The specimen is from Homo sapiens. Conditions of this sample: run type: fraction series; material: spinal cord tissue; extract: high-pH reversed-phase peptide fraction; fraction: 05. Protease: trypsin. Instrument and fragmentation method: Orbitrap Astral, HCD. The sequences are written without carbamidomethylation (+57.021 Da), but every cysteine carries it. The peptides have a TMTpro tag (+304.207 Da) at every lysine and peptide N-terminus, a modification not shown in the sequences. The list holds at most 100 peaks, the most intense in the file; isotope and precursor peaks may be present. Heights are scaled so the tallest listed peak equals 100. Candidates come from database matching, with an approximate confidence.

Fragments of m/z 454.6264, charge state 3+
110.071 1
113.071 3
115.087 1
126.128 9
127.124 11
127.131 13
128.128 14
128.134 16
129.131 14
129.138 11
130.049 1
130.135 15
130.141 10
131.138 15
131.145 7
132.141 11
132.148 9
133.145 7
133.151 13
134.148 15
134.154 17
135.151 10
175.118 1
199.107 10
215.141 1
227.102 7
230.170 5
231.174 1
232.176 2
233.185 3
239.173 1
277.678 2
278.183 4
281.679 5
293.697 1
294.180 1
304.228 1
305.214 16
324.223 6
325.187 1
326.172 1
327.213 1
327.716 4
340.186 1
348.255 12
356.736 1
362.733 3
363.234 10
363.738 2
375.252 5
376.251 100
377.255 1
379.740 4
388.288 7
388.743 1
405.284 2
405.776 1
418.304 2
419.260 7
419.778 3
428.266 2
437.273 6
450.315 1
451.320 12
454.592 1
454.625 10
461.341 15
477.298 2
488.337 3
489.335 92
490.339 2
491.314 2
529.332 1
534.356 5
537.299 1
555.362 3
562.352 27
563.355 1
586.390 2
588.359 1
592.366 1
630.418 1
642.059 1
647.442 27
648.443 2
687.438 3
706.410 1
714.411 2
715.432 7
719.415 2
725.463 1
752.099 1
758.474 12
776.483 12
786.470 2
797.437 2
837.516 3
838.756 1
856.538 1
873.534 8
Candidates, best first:
1. AIPELT(-h2o)K	55%
2. ALPELT(-h2o)K	30%
Mass alone cannot separate the I and L versions.
Fragment annotation, assuming the first: 126.128: reporter; 127.124: reporter; 127.131: reporter; 128.128: reporter; 128.134: reporter; 129.131: reporter; 129.138: reporter; 130.135: reporter; 130.141: reporter; 131.138: reporter; 131.145: reporter; 132.141: reporter; 132.148: reporter; 133.145: reporter; 133.151: reporter; 134.148: reporter; 134.154: reporter; 135.151: reporter; 199.107: internal-PE-CO; 227.102: internal-PE; 305.214: cleaved tag; 324.223: y3++; 326.172: internal-ELT(-h2o); 340.186: internal-IPE; 348.255: a1; 376.251: b1; 377.255: b1 iso1; 379.740: y4-H2O++; 388.743: y4++; 428.266: y5-H2O++; 437.273: y5++; 451.320: y1; 454.625: precursor+++; 461.341: a2; 489.335: b2; 490.339: b2 iso1; 534.356: y2; 586.390: b3; 630.418: y3-NH3; 647.442: y3; 648.443: y3 iso1; 687.438: a4; 715.432: b4; 758.474: y4-H2O; 776.483: y4; 873.534: y5